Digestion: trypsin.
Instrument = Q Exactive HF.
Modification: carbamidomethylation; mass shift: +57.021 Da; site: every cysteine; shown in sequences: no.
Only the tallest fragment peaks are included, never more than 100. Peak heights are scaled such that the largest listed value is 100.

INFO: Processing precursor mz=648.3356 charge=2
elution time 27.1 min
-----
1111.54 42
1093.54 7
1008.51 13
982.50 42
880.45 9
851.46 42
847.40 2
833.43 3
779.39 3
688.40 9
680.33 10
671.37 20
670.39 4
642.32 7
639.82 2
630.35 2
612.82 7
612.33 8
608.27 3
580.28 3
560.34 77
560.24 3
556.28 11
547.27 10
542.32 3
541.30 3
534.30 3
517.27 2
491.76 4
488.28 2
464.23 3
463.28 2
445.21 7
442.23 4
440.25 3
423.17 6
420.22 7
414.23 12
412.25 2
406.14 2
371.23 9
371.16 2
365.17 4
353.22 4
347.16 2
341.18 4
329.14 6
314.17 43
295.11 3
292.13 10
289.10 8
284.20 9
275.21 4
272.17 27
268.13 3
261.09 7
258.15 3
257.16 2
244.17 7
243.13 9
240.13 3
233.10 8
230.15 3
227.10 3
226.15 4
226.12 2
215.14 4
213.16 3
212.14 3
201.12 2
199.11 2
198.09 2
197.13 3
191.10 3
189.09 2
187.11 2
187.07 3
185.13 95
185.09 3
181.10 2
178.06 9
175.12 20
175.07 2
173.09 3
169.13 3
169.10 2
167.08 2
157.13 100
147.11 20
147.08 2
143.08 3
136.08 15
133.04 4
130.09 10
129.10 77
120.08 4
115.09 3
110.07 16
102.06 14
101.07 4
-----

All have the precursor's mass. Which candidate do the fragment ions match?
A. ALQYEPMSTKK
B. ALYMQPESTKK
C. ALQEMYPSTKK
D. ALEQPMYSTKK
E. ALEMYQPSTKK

E fits best.

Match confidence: secure, 99%
Interpreted peaks: 157.13 is a2; 185.13 is b2; 560.34 is y5; 129.10 is y1-18; 314.17 is b3; 982.50 is y8; 851.46 is y7; 1111.54 is y9; 147.11 is y1; 671.37 is y6-17; 136.08 is Imm-Y; 102.06 is Imm-E; 414.23 is int(PSTK); 556.28 is y9^2; 130.09 is y1-17; 547.27 is y9-18^2; 292.13 is int(YQ); 688.40 is y6; 243.13 is int(LE); 233.10 is int(EM-28); 445.21 is b4; 612.82 is y10^2; 1093.54 is y9-18; 261.09 is int(EM); 423.17 is int(MYQ); 215.14 is int(LE-28); 101.07 is Imm-Q; 491.76 is y8^2; 275.21 is y2; 670.39 is y6-18; 608.27 is b5; 542.32 is y5-18; 212.14 is int(TK-18); 295.11 is int(MY); 230.15 is int(TK); 185.09 is int(PS); 167.08 is int(PS-18); 463.28 is y4; 189.09 is int(ST); 226.12 is int(QP); 639.82 is p-17^2